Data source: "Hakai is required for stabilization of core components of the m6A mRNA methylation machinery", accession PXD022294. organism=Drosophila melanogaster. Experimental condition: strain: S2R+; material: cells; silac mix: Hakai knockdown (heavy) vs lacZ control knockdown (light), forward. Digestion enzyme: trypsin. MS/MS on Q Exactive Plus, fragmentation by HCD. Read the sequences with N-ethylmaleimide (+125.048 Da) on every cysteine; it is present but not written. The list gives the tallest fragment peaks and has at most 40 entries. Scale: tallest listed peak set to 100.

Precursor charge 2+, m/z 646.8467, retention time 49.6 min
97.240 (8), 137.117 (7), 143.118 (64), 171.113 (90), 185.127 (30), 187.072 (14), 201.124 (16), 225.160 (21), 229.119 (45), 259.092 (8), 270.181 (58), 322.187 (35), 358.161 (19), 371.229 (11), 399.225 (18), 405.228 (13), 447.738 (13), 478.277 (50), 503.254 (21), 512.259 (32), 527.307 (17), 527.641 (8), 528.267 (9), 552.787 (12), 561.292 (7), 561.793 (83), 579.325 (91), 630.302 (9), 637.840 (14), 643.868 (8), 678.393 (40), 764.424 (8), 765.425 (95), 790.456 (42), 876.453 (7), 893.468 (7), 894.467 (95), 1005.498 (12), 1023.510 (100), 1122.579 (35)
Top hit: GIVEESVTGVHR[+10.0083], confident
Formula: C48[13C]6H91N13[15N]4O19; Theoretical neutral mass: 1291.6760 Da; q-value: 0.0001; Precursor neutral mass: 1291.679 Da; Order taken from the database: G1-I2, G9-V10
Annotated peaks: a2 (143.12); b2 (171.11); y1 (185.13); internal VT (201.12); internal VE (229.12); internal EE (259.09); b3 (270.18); y2 (322.19); internal VEE (358.16); a4 (371.23); b4 (399.23); y8++ (447.74); y4 (478.28); y9-H2O++ (503.25); y9++ (512.26); b5 (528.27); y10-H2O++ (552.79); y10++ (561.79); y5 (579.33); p-H2O++ (637.84); y6 (678.39); y7 (765.43); y8-H2O (876.45); y8 (894.47); y9-H2O (1005.50); y9 (1023.51); y10 (1122.58)